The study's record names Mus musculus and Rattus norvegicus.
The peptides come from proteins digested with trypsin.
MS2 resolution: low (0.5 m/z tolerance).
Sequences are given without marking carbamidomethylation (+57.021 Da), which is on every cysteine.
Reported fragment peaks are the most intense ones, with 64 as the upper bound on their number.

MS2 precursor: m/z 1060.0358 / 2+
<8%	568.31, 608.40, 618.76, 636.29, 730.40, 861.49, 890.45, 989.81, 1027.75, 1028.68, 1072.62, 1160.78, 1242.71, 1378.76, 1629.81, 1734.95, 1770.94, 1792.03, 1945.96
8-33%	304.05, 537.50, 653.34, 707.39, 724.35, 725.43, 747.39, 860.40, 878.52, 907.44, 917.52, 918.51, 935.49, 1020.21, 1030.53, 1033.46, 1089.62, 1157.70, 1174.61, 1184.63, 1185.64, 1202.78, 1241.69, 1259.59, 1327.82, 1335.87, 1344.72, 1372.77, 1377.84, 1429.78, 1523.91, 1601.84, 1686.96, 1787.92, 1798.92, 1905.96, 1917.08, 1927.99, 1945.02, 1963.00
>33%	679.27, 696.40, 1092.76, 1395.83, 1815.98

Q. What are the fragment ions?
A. {"568.31": "a8", "636.29": "b9-NH3", "653.34": "b9", "696.40": "a10", "707.39": "b10-NH3", "724.35": "b10", "725.43": "b10 13C", "730.40": "y7-NH3", "747.39": "y7", "860.40": "y8", "878.52": "b12", "917.52": "y9", "935.49": "b13", "1030.53": "y10", "1072.62": "b15-NH3", "1089.62": "b15", "1174.61": "a16", "1184.63": "y12", "1202.78": "b16", "1241.69": "y13", "1259.59": "b17", "1344.72": "a18", "1372.77": "b18", "1377.84": "y15-H2O", "1395.83": "y15", "1429.78": "b19", "1523.91": "y17", "1629.81": "b21", "1686.96": "b22", "1734.95": "y20", "1787.92": "a23", "1792.03": "y21", "1798.92": "b23-NH3", "1815.98": "b23", "1905.96": "y23", "1927.99": "b24-NH3", "1945.02": "b24", "1963.00": "y24"}

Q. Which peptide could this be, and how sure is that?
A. RGGGGPGGGAPGGPGLGLGSLGEER
Estimated confidence: 99%
Competing matches: none close

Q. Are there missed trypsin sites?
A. The number of missed sites is 1: after R1.

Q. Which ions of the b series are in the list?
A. b9, b10, b12, b13, b15, b16, b17, b18, b19, b21, b22, b23 and b24.